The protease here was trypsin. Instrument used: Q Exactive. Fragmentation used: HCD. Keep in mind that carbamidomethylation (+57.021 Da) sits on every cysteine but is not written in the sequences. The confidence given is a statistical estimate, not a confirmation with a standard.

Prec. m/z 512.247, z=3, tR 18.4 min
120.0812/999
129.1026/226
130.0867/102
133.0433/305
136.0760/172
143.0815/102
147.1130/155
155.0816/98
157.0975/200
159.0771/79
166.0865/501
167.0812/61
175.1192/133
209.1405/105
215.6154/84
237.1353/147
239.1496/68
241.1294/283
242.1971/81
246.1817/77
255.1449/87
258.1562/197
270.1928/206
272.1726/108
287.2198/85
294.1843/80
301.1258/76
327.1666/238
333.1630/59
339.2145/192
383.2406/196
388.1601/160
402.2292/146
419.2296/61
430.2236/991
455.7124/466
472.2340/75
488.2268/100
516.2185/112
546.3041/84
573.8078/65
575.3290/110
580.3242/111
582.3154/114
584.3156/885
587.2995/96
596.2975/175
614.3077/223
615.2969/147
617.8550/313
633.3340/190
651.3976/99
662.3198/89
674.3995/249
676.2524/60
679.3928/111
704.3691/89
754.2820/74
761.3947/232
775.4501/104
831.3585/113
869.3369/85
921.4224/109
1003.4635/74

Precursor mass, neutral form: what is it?
Using (m/z − 1.00728) × 3, the mass is 1533.719 Da.

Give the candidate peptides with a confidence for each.
RICPSCGASYHVK (99%)

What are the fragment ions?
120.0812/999 [n/a]
129.1026/226 [y1-H2O]
130.0867/102 [y1-NH3]
133.0433/305 [immonium C(cam)]
136.0760/172 [immonium Y]
143.0815/102 [n/a]
147.1130/155 [y1]
155.0816/98 [n/a]
157.0975/200 [n/a]
159.0771/79 [n/a]
166.0865/501 [n/a]
167.0812/61 [n/a]
175.1192/133 [n/a]
209.1405/105 [n/a]
215.6154/84 [b3 2+]
237.1353/147 [n/a]
239.1496/68 [n/a]
241.1294/283 [n/a]
242.1971/81 [a2]
246.1817/77 [y2]
255.1449/87 [n/a]
258.1562/197 [n/a]
270.1928/206 [b2]
272.1726/108 [n/a]
287.2198/85 [n/a]
294.1843/80 [n/a]
301.1258/76 [n/a]
327.1666/238 [n/a]
333.1630/59 [n/a]
339.2145/192 [n/a]
383.2406/196 [y3]
388.1601/160 [int. SYH]
402.2292/146 [a3]
419.2296/61 [n/a]
430.2236/991 [b3]
455.7124/466 [n/a]
472.2340/75 [n/a]
488.2268/100 [n/a]
516.2185/112 [n/a]
546.3041/84 [y4]
573.8078/65 [n/a]
575.3290/110 [n/a]
580.3242/111 [n/a]
582.3154/114 [n/a]
584.3156/885 [n/a]
587.2995/96 [n/a]
596.2975/175 [b5-H2O]
614.3077/223 [b5]
615.2969/147 [n/a]
617.8550/313 [n/a]
633.3340/190 [y5]
651.3976/99 [n/a]
662.3198/89 [n/a]
674.3995/249 [n/a]
676.2524/60 [n/a]
679.3928/111 [n/a]
704.3691/89 [y6]
754.2820/74 [n/a]
761.3947/232 [y7]
775.4501/104 [n/a]
831.3585/113 [b7]
869.3369/85 [n/a]
921.4224/109 [y8]
1003.4635/74 [n/a]

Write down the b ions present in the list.
b2, b3, b5 and b7.